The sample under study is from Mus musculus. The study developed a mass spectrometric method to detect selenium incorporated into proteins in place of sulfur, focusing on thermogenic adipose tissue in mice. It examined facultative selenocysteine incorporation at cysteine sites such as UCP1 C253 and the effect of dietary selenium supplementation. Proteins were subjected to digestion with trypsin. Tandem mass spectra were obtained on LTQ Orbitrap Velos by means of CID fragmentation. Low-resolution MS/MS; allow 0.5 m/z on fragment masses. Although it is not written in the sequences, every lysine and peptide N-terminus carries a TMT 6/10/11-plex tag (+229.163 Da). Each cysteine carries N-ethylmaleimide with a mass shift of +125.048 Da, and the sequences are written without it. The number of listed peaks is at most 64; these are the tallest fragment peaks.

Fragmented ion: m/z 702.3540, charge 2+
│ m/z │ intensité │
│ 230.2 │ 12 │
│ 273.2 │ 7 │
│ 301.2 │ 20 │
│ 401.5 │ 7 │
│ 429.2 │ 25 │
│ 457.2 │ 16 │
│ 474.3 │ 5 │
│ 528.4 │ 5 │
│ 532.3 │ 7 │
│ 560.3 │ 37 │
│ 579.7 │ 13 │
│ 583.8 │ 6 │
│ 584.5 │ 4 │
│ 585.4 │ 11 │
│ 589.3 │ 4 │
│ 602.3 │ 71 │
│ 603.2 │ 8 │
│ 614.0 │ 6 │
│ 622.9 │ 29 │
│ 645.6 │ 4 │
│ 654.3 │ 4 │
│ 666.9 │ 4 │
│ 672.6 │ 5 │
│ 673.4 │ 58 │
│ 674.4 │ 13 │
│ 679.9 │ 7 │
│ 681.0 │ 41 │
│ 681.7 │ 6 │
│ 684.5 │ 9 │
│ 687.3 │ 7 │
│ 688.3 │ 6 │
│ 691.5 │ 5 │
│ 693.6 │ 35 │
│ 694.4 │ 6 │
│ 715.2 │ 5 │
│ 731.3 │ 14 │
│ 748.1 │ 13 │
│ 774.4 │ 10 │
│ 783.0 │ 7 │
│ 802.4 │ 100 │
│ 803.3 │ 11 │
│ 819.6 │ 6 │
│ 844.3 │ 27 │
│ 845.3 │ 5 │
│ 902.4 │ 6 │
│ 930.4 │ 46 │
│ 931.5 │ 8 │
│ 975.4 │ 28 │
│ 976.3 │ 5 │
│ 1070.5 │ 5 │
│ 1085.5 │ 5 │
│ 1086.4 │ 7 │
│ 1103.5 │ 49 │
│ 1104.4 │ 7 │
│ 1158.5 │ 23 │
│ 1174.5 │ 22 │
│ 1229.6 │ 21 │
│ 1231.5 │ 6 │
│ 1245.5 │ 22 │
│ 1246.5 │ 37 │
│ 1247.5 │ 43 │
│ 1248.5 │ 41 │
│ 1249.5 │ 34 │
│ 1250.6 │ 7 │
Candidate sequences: {"AQMLEQCAR": "firm, 99%"}
Molecular formula: C55[13C]4H99N16[15N]O18S2
Mass error: +2.5 ppm
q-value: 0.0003
Protein's organism: Mus musculus
Neutral mass: 1402.693 Da
Residues whose order the peaks leave open: none
Fragment ions: 802.4 -> b5+ | 602.3 -> y4+ | 673.4 -> b4+ | 1103.5 -> y8+ | 930.4 -> b6+ | 560.3 -> b3+ | 693.6 -> precursor-H2O++ | 975.4 -> y7+ | 844.3 -> y6+ | 429.2 -> b2+ | 1158.5 -> b7+ | 1229.6 -> b8+ | 301.2 -> b1+ | 457.2 -> y3-NH3+ | 731.3 -> y5+ | 674.4 -> b4+ 13C | 803.3 -> b5+ 13C | 774.4 -> a5+ | 603.2 -> y4+ 13C | 931.5 -> b6+ 13C | 1086.4 -> y8-NH3+ | 273.2 -> a1+ | 532.3 -> a3+ | 1104.4 -> y8+ 13C | 1085.5 -> y8-H2O+ | 845.3 -> y6+ 13C | 976.3 -> y7+ 13C | 474.3 -> y3+